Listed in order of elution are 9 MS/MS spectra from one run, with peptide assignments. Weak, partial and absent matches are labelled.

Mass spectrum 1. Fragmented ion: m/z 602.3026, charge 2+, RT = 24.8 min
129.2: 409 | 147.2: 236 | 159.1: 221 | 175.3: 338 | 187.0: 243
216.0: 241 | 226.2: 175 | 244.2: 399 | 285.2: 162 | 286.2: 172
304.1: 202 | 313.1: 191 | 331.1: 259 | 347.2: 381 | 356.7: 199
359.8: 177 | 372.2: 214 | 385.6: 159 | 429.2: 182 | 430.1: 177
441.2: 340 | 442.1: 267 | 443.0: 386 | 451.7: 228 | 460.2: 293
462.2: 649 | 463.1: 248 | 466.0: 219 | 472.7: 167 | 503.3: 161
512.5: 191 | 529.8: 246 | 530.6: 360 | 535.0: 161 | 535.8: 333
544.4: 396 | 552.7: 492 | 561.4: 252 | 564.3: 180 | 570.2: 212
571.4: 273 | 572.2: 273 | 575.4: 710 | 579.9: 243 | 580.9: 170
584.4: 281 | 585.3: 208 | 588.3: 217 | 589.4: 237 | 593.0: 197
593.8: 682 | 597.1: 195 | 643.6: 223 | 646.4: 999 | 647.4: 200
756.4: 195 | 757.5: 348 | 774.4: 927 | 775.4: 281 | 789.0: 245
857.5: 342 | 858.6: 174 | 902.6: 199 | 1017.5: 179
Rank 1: VSN[Deamidated]QQAIDTAR
Estimated confidence: very strong
Other possibilities: none
Precursor error: +1.3 ppm
Peak labels: a2 = 159.1, y1 = 175.3, b2 = 187.0, b3-NH3 = 285.2, y3 = 347.2, y8 2+ = 451.7, y4 = 462.2, y4 iso1 = 463.1, y10 2+ = 552.7, y5 = 575.4, prec-H2O 2+ = 593.8, y6 = 646.4, y6 iso1 = 647.4, y7-H2O = 756.4, y7 = 774.4, y7 iso1 = 775.4, b8 = 857.5, b8 iso1 = 858.6, y8 = 902.6, y9 = 1017.5

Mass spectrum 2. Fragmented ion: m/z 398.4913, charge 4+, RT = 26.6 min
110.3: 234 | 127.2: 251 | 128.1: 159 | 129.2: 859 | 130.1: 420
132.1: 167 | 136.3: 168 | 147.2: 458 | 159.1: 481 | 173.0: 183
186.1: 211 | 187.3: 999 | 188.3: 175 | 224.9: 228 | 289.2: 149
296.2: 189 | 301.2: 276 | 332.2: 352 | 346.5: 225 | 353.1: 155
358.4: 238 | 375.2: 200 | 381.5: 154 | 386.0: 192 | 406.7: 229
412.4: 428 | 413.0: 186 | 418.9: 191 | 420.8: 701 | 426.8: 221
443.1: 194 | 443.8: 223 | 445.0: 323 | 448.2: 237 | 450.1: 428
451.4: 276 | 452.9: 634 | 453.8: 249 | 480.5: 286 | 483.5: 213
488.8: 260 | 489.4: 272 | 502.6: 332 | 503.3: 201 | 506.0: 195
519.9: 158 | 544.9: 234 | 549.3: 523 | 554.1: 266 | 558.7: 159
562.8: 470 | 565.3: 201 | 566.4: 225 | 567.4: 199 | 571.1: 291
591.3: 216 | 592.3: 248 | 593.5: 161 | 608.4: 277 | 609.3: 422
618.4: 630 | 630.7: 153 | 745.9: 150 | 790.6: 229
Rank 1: VTIHSGRPGVVIGK[Carbamyl]K
Estimated confidence: weak
Other possibilities: [Carbamyl]-VTIHSGRPGVVIGKK [very weak]
Same sequence; the site is what is uncertain.
Peak labels for the leading candidate: immonium H = 110.3, y1-H2O = 129.2, y1 = 147.2, b3-H2O = 296.2, y2-NH3 = 301.2, y3 = 375.2, y8 2+ = 420.8, b4 = 451.4, y11 2+ = 571.1, b12 2+ = 609.3

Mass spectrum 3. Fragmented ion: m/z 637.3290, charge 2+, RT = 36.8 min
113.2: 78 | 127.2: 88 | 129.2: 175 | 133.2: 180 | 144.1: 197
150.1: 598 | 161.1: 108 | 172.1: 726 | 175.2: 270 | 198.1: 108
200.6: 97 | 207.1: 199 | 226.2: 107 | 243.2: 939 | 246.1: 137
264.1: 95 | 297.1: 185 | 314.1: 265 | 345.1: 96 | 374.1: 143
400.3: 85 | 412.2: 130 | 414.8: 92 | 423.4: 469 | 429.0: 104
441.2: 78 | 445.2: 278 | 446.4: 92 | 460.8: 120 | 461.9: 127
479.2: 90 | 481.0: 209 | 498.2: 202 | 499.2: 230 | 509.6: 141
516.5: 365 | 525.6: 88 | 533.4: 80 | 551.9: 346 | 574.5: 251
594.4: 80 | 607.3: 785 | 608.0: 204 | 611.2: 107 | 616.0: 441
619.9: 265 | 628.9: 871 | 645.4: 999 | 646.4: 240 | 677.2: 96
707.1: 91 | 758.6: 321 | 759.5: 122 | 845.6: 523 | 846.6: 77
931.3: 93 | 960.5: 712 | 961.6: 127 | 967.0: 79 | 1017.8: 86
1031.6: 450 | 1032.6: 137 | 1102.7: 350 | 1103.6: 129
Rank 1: [Carbamyl]-QAADSIAEAAKR
Estimated confidence: strong
Other possibilities: none
Precursor error: +1.0 ppm; From protein: Small ribosomal subunit protein uS2 (rpsB, A9W4G3)
Peak labels: a1 = 144.1, b1 = 172.1, y1 = 175.2, b2-NH3 = 226.2, b2 = 243.2, b3-NH3 = 297.1, b3 = 314.1, b4-NH3 = 412.2, y8 2+ = 423.4, y4 = 445.2, y4 iso1 = 446.4, y9 2+ = 481.0, b5-H2O = 498.2, b5-NH3 = 499.2, y10 2+ or b5 = 516.5, y11 2+ = 551.9, y5 = 574.5, y6 = 645.4, y6 iso1 = 646.4, y7 = 758.6, y7 iso1 = 759.5, y8 = 845.6, y8 iso1 = 846.6, y9 = 960.5, y9 iso1 = 961.6, y10 = 1031.6, y10 iso1 = 1032.6, y11 = 1102.7, y11 iso1 = 1103.6

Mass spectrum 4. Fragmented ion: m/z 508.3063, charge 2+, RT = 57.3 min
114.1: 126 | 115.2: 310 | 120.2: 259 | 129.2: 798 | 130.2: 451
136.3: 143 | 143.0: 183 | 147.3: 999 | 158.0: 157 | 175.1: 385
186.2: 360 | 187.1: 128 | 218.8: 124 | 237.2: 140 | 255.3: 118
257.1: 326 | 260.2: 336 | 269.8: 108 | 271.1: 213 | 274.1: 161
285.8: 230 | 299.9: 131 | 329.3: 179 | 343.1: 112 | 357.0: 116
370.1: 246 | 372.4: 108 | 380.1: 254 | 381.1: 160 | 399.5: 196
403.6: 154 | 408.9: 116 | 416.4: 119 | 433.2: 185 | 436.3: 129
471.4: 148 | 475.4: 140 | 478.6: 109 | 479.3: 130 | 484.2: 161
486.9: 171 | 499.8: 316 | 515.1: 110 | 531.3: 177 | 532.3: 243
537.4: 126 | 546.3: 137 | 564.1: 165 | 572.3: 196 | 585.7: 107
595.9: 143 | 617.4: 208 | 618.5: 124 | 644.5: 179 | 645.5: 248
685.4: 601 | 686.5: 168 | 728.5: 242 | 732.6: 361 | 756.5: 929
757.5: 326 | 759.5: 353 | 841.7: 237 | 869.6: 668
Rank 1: [Carbamyl]-GRPFALALK
Estimated confidence: weak
Other possibilities: none
Peak labels: immonium F = 120.2, y1-H2O = 129.2, y1 = 147.3, b2 = 257.1, y2 = 260.2, prec-H2O 2+ = 499.8, b5 = 572.3, b6 = 685.4, b6 iso1 = 686.5, a7 = 728.5, b7 = 756.5, b7 iso1 = 757.5, y7 = 759.5, b8 = 869.6

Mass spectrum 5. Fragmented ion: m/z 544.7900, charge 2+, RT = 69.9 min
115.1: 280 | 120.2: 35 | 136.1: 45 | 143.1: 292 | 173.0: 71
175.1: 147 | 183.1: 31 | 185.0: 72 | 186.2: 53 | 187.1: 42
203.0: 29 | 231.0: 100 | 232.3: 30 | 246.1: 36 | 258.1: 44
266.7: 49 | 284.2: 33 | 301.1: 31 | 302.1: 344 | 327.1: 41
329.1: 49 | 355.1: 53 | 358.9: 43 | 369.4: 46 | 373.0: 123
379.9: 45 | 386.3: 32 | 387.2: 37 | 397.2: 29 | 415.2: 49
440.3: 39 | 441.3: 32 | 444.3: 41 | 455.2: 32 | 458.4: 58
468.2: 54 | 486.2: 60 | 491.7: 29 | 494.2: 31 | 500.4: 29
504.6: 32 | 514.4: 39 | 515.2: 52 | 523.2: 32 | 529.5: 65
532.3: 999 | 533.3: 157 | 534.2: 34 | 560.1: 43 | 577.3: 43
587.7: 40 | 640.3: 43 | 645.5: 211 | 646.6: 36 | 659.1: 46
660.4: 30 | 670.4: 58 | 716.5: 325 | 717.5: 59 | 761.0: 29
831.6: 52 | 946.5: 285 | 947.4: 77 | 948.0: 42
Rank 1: AAN[Deamidated]DALPFLR
Estimated confidence: very strong
Other possibilities: none
Precursor error: -0.7 ppm
Peak labels: a2 = 115.1, immonium F = 120.2, b2 = 143.1, y1 = 175.1, b3 = 258.1, b4-H2O = 355.1, b4 = 373.0, b5 = 444.3, y4-H2O = 514.4, y4 = 532.3, y4 iso1 = 533.3, y5 = 645.5, y5 iso1 = 646.6, y6 = 716.5, y6 iso1 = 717.5, y7 = 831.6, y8 = 946.5, y8 iso1 = 947.4

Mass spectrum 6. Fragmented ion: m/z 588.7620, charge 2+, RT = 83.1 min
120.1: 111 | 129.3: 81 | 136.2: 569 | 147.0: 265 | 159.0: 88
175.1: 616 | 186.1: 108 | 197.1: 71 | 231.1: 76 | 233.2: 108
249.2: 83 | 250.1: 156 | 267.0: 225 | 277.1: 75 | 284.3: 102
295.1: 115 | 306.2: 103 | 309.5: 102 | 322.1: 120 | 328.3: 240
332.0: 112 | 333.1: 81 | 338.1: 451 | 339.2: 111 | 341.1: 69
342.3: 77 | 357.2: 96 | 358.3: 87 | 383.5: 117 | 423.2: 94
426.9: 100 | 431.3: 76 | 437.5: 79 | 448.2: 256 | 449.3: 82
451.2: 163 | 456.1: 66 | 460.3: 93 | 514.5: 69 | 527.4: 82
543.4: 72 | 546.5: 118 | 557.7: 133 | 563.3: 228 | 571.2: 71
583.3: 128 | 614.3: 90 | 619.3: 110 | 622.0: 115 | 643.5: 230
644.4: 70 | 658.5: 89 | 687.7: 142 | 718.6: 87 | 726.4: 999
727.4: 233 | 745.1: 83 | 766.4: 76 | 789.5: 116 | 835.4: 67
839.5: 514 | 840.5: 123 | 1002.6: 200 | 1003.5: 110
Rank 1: [Carbamyl]-MYIYDAAMR
Estimated confidence: strong
Other possibilities: none
Precursor error: -0.8 ppm
Peak labels: immonium Y = 136.2, a1 = 147.0, b1 or y1 = 175.1, y2 = 306.2, b2 = 338.1, a3 = 423.2, y4-NH3 = 431.3, y4 = 448.2, y4 iso1 = 449.3, b3 = 451.2, y5 = 563.3, b4 = 614.3, y6 = 726.4, y6 iso1 = 727.4, y7 = 839.5, y7 iso1 = 840.5, y8 = 1002.6, y8 iso1 = 1003.5

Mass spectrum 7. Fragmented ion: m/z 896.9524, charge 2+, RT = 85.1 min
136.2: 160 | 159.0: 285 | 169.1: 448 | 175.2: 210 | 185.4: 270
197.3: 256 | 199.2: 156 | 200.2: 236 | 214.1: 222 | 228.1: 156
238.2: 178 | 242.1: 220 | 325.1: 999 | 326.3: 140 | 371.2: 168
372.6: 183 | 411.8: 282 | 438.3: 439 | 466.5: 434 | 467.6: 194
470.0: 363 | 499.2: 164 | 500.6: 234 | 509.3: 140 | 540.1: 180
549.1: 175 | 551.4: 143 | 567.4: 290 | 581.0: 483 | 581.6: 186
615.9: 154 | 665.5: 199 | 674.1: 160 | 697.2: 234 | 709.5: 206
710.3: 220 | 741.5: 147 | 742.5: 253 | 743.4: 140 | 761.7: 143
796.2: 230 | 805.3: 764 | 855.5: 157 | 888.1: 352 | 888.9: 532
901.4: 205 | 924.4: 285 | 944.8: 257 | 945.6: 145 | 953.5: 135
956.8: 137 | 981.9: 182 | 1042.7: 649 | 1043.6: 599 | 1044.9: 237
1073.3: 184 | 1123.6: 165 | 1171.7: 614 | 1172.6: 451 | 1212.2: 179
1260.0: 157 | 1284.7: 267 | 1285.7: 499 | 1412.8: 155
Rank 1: IAPVQLEFWQN[Deamidated]GAYR
Estimated confidence: strong
Other possibilities: none
Precursor error: -2.3 ppm; From protein: Pyridoxine/pyridoxamine 5'-phosphate oxidase (pdxH, A0AAX3WD49)
Peak labels: immonium Y = 136.2, immonium W = 159.0, y1 = 175.2, b2 = 185.4, y4 = 466.5, b5 = 509.3, y5 = 581.6, y6 = 709.5, y13 2+ = 805.3, prec-H2O 2+ = 888.1, prec-NH3 2+ = 888.9, y8 = 1042.7, y9 = 1171.7, y9 iso1 = 1172.6, y10 = 1284.7, y11 = 1412.8

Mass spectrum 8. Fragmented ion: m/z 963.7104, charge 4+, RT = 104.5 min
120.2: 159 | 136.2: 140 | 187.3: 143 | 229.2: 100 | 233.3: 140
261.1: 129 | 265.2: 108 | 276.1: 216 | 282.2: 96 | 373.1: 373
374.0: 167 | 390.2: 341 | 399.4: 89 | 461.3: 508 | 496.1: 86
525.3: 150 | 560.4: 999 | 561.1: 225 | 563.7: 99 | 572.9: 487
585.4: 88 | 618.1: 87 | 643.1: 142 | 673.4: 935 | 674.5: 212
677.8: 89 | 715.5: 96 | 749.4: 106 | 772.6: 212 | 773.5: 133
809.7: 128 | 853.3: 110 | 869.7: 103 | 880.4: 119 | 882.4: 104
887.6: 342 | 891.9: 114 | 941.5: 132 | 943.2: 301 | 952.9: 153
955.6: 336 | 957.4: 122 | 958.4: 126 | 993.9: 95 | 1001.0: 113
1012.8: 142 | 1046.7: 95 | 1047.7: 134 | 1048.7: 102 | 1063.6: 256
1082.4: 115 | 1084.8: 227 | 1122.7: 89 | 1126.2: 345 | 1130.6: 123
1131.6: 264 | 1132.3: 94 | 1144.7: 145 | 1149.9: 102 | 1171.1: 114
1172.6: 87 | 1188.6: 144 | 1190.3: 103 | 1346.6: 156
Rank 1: FLYTPM[Oxidation]FYPGNYGFIPHTLSGDGDPC[Carbamidomethyl]DVLVANTR with an M+1 precursor
Estimated confidence: weak
Other possibilities: FLYTPMFYP[Oxidation]GNYGFIPHTLSGDGDPC[Carbamidomethyl]DVLVANTR with an M+1 precursor [very weak]
Same sequence; the site is what is uncertain.
From protein: Inorganic pyrophosphatase (ppa, A0A1S1P3D7)
Peak labels for the leading candidate: immonium F = 120.2, immonium Y = 136.2, b2 = 261.1, y2 = 276.1, y3 = 390.2, y4 = 461.3, b4 = 525.3, y5 = 560.4, y10 2+ = 572.9, y6 = 673.4, y6 iso1 = 674.5, y7 = 772.6, y7 iso1 = 773.5, y8 = 887.6, y19 2+ = 1012.8, y9 = 1047.7, y9 iso1 = 1048.7, y10 = 1144.7, y22 2+ = 1171.1

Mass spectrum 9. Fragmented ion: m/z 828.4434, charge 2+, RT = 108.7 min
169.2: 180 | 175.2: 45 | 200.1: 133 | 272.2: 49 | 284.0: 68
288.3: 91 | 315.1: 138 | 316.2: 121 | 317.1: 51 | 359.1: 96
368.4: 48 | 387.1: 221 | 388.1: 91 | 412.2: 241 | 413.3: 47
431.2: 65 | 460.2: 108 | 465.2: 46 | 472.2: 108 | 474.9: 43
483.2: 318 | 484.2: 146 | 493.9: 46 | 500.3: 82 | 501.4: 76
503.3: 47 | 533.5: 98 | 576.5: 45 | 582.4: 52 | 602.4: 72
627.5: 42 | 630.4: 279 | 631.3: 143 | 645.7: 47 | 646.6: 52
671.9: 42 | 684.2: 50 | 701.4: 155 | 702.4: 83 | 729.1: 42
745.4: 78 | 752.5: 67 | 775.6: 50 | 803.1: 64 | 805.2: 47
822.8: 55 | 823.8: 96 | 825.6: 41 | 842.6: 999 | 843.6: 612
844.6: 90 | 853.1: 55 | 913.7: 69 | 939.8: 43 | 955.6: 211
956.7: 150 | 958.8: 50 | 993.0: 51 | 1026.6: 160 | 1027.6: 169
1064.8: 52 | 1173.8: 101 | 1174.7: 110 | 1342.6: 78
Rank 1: [Carbamyl]-GVDPAFALPGLDLATR
Estimated confidence: strong
Other possibilities: none
Precursor error: +2.6 ppm; From protein: Phenylalanine--tRNA ligase beta subunit (pheT, B7KVA4)
Peak labels: y1 = 175.2, b2 = 200.1, b3 = 315.1, b4 = 412.2, b4 iso1 = 413.3, y4 = 460.2, b5-H2O = 465.2, b5 = 483.2, a6 = 602.4, b6 = 630.4, b6 iso1 = 631.3, b7 = 701.4, b7 iso1 = 702.4, y14 2+ = 729.1, y7 = 745.4, y8-NH3 = 825.6, y8 = 842.6, y8 iso1 = 843.6, y9 = 955.6, y9 iso1 = 956.7, y10 = 1026.6, y11 = 1173.8

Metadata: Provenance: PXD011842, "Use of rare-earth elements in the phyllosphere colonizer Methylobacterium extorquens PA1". The origin of the sample is Methylorubrum extorquens PA1. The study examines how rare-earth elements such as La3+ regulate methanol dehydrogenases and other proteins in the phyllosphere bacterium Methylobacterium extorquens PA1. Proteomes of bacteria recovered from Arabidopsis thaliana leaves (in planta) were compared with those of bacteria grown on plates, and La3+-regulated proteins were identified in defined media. Cleaved with trypsin. Data were collected with HCD fragmentation on Orbitrap Fusion. The fragment scans are low resolution (about ±0.5 m/z).